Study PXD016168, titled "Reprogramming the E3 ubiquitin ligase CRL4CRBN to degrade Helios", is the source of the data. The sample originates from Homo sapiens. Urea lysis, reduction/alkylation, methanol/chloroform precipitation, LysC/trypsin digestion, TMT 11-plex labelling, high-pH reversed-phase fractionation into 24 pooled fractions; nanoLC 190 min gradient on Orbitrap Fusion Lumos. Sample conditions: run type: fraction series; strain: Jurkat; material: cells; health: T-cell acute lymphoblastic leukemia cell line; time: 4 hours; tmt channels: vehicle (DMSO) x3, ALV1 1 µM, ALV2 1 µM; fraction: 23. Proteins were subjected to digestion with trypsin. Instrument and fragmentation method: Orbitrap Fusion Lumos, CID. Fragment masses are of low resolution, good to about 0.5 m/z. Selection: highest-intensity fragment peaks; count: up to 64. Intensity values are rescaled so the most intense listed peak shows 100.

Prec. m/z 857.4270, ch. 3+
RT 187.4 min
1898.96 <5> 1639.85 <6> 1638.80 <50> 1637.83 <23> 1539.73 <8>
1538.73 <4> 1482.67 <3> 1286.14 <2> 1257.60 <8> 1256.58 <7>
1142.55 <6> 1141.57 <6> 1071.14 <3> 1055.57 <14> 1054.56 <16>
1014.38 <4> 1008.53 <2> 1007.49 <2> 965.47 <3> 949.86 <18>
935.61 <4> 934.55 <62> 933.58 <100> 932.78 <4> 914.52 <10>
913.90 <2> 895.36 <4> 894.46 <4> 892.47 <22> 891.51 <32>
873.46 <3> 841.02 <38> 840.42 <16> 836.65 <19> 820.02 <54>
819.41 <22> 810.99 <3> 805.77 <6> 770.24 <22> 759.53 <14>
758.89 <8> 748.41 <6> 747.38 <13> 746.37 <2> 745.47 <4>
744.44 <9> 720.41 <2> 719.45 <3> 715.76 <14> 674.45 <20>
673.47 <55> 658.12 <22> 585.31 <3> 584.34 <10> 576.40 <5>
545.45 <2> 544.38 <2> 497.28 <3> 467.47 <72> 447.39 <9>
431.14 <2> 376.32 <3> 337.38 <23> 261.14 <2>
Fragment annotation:
| m/z | ion |
|---|---|
| 337.38 | y4^2+ or b6^2+ |
| 376.32 | y1 |
| 431.14 | b4 |
| 447.39 | y2 |
| 467.47 | y6^2+ |
| 544.38 | b5 |
| 545.45 | y8^2+ |
| 576.40 | y3 |
| 658.12 | y10^2+ |
| 673.47 | y4 |
| 674.45 | y4 isotope |
| 715.76 | y11^2+ |
| 744.44 | b7 |
| 745.47 | b7 isotope |
| 758.89 | y12^2+ |
| 770.24 | b14^2+ |
| 819.41 | b15^2+ |
| 836.65 | y5 |
| 840.42 | y13^2+ |
| 873.46 | b8-18 |
| 891.51 | b8 |
| 892.47 | b8 isotope |
| 913.90 | y14^2+ |
| 933.58 | y6 |
| 934.55 | y6 isotope |
| 949.86 | y15^2+ or b17^2+ |
| 1054.56 | b9 |
| 1141.57 | b10 |
| 1256.58 | b11 |
| 1538.73 | b14 |
| 1637.83 | b15 |
Interpretation: GPFELEAFYSDPQGVPYPEAK[+229.1629] - very strong, 99%
Mods: a TMT 6/10/11-plex tag on K21
Molecular formula: C118[13C]4H173N24[15N]O36
Explained intensity: 68%
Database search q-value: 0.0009
Order not shown by the fragments: G1-E4, E6-A7, P12-Q13